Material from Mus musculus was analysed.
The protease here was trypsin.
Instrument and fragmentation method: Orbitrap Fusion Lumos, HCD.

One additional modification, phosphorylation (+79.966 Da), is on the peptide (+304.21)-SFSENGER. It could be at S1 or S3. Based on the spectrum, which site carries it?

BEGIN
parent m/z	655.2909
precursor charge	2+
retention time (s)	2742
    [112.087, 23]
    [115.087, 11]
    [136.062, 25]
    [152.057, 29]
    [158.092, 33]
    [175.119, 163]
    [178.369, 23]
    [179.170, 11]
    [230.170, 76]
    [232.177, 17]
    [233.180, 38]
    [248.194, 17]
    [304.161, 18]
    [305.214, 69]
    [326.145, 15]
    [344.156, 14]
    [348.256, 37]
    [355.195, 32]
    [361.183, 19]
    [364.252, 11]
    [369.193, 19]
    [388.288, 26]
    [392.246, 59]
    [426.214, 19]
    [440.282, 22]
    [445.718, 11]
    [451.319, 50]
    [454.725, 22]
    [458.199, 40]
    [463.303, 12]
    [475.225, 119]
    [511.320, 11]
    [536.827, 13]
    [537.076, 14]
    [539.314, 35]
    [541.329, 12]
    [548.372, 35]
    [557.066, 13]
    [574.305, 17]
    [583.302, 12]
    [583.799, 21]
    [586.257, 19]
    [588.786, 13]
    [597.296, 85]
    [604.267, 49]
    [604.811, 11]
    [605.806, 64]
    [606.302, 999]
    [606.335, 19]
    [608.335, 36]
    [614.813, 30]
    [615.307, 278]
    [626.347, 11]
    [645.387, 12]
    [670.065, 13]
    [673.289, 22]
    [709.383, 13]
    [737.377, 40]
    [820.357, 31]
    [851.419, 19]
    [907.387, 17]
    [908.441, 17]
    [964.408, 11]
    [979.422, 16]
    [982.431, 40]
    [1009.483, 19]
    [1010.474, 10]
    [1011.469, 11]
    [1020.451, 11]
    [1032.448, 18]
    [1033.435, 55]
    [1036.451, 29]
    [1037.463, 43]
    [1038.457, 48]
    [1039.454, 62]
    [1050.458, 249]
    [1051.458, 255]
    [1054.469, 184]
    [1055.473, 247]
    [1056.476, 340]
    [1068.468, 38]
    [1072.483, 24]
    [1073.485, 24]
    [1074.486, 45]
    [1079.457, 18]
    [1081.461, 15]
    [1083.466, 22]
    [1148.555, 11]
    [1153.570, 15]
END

ion(s): b1 at 392.246 and b2 at 539.314 | fits: S3 | does not fit: S1. (+304.21)-SFS(+79.97)ENGER, with S3 as the site.

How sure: 99%
Annotated peaks:
112.087	Imm-R-17
158.092	y1-17
175.119	y1
304.161	y2
305.214	cleaved tag
344.156	y3-17
361.183	y3
364.252	a1
392.246	b1
458.199	y4-17
475.225	y4
511.320	a2
539.314	b2
586.257	y5-18
604.267	y5
606.302	prec-98^2+
608.335	b3-98
673.289	y6-98
737.377	b4-98
820.357	y7-98
851.419	b5-98
908.441	b6-98